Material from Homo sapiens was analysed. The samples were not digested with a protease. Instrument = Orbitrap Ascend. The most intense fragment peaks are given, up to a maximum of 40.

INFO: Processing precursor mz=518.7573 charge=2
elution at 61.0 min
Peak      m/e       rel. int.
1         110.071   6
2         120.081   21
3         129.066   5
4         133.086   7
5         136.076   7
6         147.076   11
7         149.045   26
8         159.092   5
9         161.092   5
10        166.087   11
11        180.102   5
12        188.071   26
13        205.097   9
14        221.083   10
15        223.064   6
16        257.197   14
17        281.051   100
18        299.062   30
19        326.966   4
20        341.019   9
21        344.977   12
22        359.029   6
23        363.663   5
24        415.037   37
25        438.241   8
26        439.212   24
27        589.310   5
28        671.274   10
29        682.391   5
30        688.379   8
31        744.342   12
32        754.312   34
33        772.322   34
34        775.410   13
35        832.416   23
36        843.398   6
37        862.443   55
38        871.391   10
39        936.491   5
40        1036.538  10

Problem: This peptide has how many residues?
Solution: Number of residues: 9.

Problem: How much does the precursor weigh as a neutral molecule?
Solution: Multiplying (m/z − 1.00728) by 2 gives a neutral mass of 1035.500 Da.

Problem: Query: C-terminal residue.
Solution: Tryptophan, W.

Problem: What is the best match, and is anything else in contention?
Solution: SSSSVRVEW
How sure: secure
Alternative assignments: none in contention

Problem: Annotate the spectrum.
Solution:
m/z 862.443: y7
m/z 832.416: b8
m/z 775.410: y6
m/z 147.076: a2
m/z 205.097: y1
m/z 688.379: y5
m/z 589.310: y4
m/z 159.092: W immonium

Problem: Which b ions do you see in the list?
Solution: b8.

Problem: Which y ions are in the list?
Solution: y1, y4, y5, y6 and y7.